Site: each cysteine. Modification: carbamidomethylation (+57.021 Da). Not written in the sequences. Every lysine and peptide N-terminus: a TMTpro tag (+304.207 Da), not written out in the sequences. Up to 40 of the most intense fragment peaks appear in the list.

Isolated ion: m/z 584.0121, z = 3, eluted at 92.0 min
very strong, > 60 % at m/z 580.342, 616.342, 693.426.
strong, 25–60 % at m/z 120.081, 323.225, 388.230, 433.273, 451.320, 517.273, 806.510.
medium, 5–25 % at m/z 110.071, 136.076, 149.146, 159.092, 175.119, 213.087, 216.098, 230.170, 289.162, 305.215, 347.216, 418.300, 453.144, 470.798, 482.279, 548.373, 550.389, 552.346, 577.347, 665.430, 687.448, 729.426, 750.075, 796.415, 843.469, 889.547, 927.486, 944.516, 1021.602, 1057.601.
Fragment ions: 120.081: immonium F, 175.119: y1, 216.098: internal TN, 289.162: y3, 305.215: whole tag, 388.230: y4, 433.273: b1, 517.273: y5, 552.346: a2, 580.342: b2, 616.342: y6, 665.430: a3, 693.426: b3, 729.426: y7, 806.510: b4, 843.469: y8, 889.547: b5-H2O, 927.486: y9-NH3, 944.516: y9, 1021.602: b6, 1057.601: y10
Candidate peptides:
1. QFLLTNLVEVGGR (very high)
PTMs: only the fixed ones; Elemental formula: C73[13C]7H133N19[15N]2O22; Mass error: +2.0 ppm; Matched intensity: 70%; Cleavages seen: 11 of 12; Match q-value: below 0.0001; Protein match: sn-1-specific diacylglycerol lipase ABHD11 (Abhd11, Q8K4F5); Species: Mus musculus; Measured neutral mass: 1749.014 Da

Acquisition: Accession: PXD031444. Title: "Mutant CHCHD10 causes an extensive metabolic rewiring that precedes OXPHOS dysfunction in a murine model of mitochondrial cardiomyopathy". The sample was taken from Mus musculus. Experimental condition: material: heart. Digestion was done with trypsin. MS/MS on Orbitrap Fusion Lumos, fragmentation by HCD.